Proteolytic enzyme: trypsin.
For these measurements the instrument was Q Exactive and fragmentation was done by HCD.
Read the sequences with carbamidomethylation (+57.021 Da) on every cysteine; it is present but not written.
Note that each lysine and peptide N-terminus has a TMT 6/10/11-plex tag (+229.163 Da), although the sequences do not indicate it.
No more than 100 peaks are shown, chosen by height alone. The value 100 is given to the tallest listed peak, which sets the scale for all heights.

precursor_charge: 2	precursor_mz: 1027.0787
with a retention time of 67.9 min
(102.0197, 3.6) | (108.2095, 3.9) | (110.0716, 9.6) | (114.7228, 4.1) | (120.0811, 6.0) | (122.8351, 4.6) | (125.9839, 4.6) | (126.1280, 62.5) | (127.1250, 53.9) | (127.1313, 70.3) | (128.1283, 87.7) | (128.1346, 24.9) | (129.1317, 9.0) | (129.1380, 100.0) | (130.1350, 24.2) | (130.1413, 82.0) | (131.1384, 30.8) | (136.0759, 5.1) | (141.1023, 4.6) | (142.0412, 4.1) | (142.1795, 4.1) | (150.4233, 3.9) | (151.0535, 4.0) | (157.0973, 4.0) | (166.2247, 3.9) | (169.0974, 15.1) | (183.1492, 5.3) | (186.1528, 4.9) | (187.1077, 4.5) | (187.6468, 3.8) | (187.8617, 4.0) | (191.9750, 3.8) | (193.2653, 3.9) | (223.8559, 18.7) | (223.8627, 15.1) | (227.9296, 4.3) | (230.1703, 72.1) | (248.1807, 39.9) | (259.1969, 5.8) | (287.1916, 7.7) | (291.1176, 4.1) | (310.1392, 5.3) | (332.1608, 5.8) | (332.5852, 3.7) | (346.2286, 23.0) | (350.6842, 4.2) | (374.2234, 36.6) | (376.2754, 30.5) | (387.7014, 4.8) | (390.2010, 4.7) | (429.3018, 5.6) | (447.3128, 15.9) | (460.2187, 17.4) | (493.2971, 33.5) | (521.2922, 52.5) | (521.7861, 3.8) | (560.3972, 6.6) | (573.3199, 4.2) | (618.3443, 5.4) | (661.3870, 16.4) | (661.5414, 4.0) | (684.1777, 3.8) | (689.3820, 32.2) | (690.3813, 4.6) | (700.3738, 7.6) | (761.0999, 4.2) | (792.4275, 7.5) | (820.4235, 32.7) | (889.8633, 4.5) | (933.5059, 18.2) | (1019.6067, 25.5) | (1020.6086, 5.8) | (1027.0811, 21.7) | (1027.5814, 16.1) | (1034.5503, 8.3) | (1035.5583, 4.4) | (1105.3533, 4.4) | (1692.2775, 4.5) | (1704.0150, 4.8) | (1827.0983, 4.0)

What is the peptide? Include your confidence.
- GSFPAMITPAYQIAK, probability 99%

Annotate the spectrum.
y1 at 376.2754, y2 at 447.3128, y3 at 560.3972, y7 at 1019.6067, b1 at 287.1916, b2 at 374.2234, b3 at 521.2922, b4 at 618.3443, b5 at 689.3820, b6 at 820.4235, b7 at 933.5059, b8 at 1034.5503, y2-H2O at 429.3018, a1 at 259.1969, a2 at 346.2286, a3 at 493.2971, a5 at 661.3870, a6 at 792.4275, prec^2 at 1027.0811, internal PA-CO at 141.1023, internal PA at 169.0974, internal SFP at 332.1608, internal PAYQ at 460.2187, imm F at 120.0811, imm Y at 136.0759, cleaved tag at 230.1703, reporter at 126.1280, reporter at 127.1250, reporter at 127.1313, reporter at 128.1283, reporter at 128.1346, reporter at 129.1317, reporter at 129.1380, reporter at 130.1350, reporter at 130.1413, reporter at 131.1384, b5 13C at 690.3813, y7 13C at 1020.6086, prec^2 13C at 1027.5814, b8 13C at 1035.5583